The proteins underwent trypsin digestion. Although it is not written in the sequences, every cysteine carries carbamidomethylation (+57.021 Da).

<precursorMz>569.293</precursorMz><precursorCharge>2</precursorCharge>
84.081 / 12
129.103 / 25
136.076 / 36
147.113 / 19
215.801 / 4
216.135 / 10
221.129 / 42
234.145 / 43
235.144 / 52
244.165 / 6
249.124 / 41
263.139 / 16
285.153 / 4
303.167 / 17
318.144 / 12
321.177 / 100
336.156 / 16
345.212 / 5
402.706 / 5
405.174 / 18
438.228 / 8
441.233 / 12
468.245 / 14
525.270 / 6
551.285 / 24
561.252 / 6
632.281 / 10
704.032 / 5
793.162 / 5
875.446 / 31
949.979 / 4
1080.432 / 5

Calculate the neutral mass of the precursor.
Neutral mass: 1136.571 Da; formula: (m/z − 1.00728) × 2.

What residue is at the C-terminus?
K (lysine).

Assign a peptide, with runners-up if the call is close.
{"YVASEDKTPK": 0.99}

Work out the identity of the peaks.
{"84.081": "immonium K-NH3", "129.103": "y(1)-H2O", "136.076": "immonium Y", "147.113": "y(1)", "235.144": "a(2)", "244.165": "y(2)", "263.139": "b(2)", "345.212": "y(3)", "402.706": "y(7)(2+)", "438.228": "y(8)(2+)", "875.446": "y(8)"}